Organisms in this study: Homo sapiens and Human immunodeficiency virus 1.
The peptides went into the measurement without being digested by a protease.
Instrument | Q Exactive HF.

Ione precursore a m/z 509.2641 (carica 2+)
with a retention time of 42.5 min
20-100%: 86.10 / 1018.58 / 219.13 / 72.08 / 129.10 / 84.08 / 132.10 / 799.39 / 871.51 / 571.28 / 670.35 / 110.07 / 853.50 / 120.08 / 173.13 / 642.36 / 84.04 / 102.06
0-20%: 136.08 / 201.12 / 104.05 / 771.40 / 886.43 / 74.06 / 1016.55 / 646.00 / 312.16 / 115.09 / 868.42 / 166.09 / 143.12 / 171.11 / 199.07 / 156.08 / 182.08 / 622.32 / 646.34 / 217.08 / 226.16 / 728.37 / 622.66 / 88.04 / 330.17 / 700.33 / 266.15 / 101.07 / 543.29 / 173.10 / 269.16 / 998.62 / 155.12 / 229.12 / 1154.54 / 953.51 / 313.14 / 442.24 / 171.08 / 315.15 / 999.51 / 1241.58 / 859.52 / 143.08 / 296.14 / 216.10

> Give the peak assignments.
132.10 [y(1)], 219.13 [y(2)], 171.11 [b(2)], 442.24 [b(4)], 571.28 [b(5)], 670.35 [b(6)], 799.39 [b(7)], 886.43 [b(8)], 201.12 [y(2)-H2O], 330.17 [y(3)-H2O], 868.42 [b(8)-H2O], 143.12 [a(2)], 543.29 [a(5)], 642.36 [a(6)], 771.40 [a(7)], 199.07 [internal ES-H2O], 217.08 [internal ES], 229.12 [internal EV], 72.08 [immonium V], 84.04 [immonium E-H2O], 86.10 [immonium L/I], 88.04 [immonium D], 102.06 [immonium E]

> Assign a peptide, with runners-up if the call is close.
VARDEVESL
Posterior probability: 99%

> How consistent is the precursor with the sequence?
The calculated m/z equals 509.2642; accordingly, the error equals -0.2 ppm.

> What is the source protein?
Serine/threonine-protein kinase N1 (PKN1, Q16512, Homo sapiens), residues 652 to 660.

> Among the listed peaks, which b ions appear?
b2, b4, b5, b6, b7 and b8.

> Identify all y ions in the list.
y1 and y2.